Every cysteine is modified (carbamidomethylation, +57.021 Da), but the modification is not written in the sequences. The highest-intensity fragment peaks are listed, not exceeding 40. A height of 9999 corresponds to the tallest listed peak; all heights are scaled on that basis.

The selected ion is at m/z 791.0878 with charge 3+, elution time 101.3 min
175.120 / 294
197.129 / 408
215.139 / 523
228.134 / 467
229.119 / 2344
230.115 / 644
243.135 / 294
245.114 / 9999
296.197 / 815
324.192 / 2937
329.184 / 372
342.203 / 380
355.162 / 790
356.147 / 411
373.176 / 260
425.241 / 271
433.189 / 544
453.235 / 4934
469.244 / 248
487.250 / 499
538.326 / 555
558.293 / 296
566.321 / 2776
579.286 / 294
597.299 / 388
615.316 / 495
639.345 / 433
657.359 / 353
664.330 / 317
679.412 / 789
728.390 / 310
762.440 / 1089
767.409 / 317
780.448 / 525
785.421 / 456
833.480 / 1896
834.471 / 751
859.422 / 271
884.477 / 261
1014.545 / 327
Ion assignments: 245.114: y2, 373.176: y3, 859.422: y8, 324.192: b3, 453.235: b4, 566.321: b5, 679.412: b6, 780.448: b7, 1014.545: b9, 355.162: y3-H2O, 356.147: y3-NH3, 762.440: b7-H2O, 833.480: b8-H2O, 834.471: b8-NH3, 197.129: a2, 296.197: a3, 425.241: a4, 538.326: a5, 785.421: prec-NH3+++, 215.139: int(LT), 228.134: int(QV), 229.119: int(VE), 230.115: int(TQ), 243.135: int(EI), 329.184: int(TQV), 342.203: int(IVE)
Candidate: Q(-nh3)IVEILTAYASAVGIGTTQVQPE
Probability correct: 35%
Other contenders: something unlisted, 65%
Observed mass: 2370.242 Da

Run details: Material from Homo sapiens was analysed. Recorded for this sample: time: 7 h; method: label-free. enzyme=trypsin. The experiment used HCD for fragmentation.